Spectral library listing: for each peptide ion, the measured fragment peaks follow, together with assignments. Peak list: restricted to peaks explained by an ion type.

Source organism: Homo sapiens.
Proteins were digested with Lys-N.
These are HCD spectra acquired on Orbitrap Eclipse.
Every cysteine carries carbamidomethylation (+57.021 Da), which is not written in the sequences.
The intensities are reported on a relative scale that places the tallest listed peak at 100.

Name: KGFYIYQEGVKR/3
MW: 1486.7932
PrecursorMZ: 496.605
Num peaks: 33
120.081 13 imm(F)
136.075 100 imm(Y)
169.097 4 b2-NH3
175.118 22 y1
186.123 6 b2
230.156 5 y4 2+
283.143 5 internal-FY-CO
285.672 6 y5-H2O 2+
292.128 6 internal-YQ
303.211 5 y2
311.139 7 internal-FY
316.164 5 b3-NH3
333.192 5 b3
349.698 5 y6-H2O 2+
350.193 12 y6-NH3 2+
368.159 19 internal-GFY
440.237 14 y7 2+
459.302 45 y4
479.234 9 b4-NH3
490.931 14 prec-NH3 3+
570.337 5 y5-H2O
581.344 14 a5
588.347 53 y5
592.309 7 b5-NH3
609.339 50 b5
680.354 10 y11 2+
699.381 33 y6-NH3
716.403 37 y6
744.406 5 prec 2+
772.404 18 b6
879.462 45 y7
900.465 6 b7
992.553 14 y8
P(correct): 99%

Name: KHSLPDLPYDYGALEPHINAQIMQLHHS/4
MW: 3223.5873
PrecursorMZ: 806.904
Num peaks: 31
136.076 44 imm(Y)
213.086 25 internal-PD
235.119 14 internal-PH
243.109 36 y2
266.160 19 b2
326.170 21 internal-LPD
376.150 48 internal-PYD
380.166 16 y3
388.208 27 internal-LHH
396.226 16 b7 2+
444.752 21 b8 2+
466.279 28 b4
526.283 13 b9 2+
583.794 22 b10 2+
603.304 13 y5-H2O
678.356 32 b6
701.315 14 internal-PDLPYD
752.358 33 y6
763.386 100 y13 2+
791.441 82 b7
812.061 15 y21 3+
818.911 15 y14-H2O 2+
919.971 22 y16 2+
948.481 41 y17 2+
1030.012 30 y18 2+
1064.526 16 y9
1087.532 24 y19 2+
1166.570 22 b10
1178.573 25 y10
1291.651 16 y11
1525.794 22 y13
P(correct): 99%

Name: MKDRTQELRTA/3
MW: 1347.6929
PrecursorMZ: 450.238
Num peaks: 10
460.286 9 y4
487.772 16 y8 2+
536.280 4 y9-H2O 2+
536.784 5 y9-H2O 2+ 13C
545.285 78 y9 2+
589.331 8 y5
600.325 8 y10-H2O 2+
600.822 15 y10-NH3 2+
609.332 100 y10 2+
630.328 5 b10 2+
P(correct): 99%